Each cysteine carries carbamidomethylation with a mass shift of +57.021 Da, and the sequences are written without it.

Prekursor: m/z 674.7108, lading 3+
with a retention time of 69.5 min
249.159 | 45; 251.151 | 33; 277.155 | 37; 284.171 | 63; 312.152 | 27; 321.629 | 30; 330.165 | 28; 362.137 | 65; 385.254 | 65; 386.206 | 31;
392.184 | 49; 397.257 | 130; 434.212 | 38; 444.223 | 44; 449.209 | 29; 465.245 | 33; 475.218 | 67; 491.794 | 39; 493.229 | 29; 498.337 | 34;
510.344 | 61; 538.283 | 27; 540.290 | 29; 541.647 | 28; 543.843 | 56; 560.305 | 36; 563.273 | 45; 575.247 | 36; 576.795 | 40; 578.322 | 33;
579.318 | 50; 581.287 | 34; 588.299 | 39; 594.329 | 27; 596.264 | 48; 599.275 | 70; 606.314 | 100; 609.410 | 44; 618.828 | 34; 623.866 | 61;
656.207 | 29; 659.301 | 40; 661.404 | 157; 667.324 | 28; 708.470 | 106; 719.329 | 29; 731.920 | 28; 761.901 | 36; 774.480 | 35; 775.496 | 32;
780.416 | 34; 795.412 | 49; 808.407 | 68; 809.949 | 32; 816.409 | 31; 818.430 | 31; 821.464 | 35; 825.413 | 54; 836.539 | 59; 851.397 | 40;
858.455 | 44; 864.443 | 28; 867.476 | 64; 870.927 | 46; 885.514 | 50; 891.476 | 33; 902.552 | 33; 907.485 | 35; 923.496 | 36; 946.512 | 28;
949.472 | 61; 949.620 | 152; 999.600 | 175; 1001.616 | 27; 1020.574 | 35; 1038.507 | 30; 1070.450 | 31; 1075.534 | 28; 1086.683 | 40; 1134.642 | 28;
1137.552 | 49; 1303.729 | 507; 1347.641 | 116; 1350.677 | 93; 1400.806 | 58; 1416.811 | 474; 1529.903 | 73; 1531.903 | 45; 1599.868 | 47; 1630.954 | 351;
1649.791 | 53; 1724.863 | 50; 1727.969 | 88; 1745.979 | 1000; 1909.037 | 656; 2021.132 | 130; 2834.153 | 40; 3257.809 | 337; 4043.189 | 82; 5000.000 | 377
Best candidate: IYDTLLGCHLQVVILHK (confidence 99%)
Modified residues: only the fixed ones | Elemental formula: C93H152N24O24S | Backbone bonds with an ion: 15 of 16 | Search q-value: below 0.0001 | Precursor neutral mass: 2021.111 Da | Residues whose order the peaks leave open: H16-K17
Explained peaks: 249.159 is a2; 251.151 is HL internal; 277.155 is b2; 284.171 is y2; 330.165 is DTL internal; 392.184 is b3; 397.257 is y3; 475.218 is b4-H2O; 493.229 is b4; 510.344 is y4; 543.843 is y9(2+); 578.322 is a5; 588.299 is b5-H2O; 606.314 is b5; 609.410 is y5; 623.866 is y10(2+); 708.470 is y6; 836.539 is y7; 946.512 is y16-NH3(2+); 949.620 is y8; 1086.683 is y9; 1303.729 is y11; 1416.811 is y12; 1529.903 is y13; 1630.954 is y14; 1727.969 is y15-H2O; 1745.979 is y15; 1909.037 is y16

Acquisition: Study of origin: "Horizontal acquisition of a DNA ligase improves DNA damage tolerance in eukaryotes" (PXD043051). The analysed material came from Adineta vaga. Recorded for this sample: material: whole animal soluble protein extract. Proteins were subjected to digestion with trypsin. The instrument was timsTOF Pro.